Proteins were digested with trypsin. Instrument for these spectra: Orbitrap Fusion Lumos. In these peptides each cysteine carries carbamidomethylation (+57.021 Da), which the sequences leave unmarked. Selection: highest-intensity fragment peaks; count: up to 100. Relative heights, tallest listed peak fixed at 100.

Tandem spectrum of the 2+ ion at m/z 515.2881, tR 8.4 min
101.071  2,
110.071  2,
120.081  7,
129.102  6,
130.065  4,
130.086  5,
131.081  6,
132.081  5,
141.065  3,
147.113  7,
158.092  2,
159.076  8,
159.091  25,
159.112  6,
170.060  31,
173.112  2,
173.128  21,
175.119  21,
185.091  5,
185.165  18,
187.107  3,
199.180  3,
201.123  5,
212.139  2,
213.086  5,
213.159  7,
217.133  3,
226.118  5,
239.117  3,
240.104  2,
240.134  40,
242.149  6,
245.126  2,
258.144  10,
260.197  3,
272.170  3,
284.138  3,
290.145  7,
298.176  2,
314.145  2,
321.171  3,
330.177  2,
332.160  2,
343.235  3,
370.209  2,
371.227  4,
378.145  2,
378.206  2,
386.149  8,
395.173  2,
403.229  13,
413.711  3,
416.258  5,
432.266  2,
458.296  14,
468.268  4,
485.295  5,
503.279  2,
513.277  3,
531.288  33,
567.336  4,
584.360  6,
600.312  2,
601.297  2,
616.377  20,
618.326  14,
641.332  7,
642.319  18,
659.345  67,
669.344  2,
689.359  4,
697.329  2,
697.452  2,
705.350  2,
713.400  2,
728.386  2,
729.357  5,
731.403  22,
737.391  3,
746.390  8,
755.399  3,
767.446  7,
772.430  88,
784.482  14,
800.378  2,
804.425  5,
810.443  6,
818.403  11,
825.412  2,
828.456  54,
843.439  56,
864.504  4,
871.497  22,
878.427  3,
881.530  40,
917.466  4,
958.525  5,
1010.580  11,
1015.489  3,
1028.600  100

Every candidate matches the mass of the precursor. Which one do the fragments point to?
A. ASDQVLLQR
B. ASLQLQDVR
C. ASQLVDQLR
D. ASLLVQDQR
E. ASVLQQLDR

Select E (ASVLQQLDR). Match counts for b and y ions: 5 for A, 4 for B, 6 for C, 4 for D and 12 for E.

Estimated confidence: 99%
Annotation:
175.119	y1
290.145	y2
403.229	y3
531.288	y4
659.345	y5
330.177	y5(2+)
772.430	y6
871.497	y7
958.525	y8
159.076	b2
258.144	b3
371.227	b4
158.092	y1-17
513.277	y4-18
641.332	y5-18
642.319	y5-17
321.171	y5-18(2+)
755.399	y6-17
378.206	y6-17(2+)
141.065	b2-18
240.134	b3-18
131.081	a2
343.235	a4
370.209	int(LQQ)
101.071	immonium Q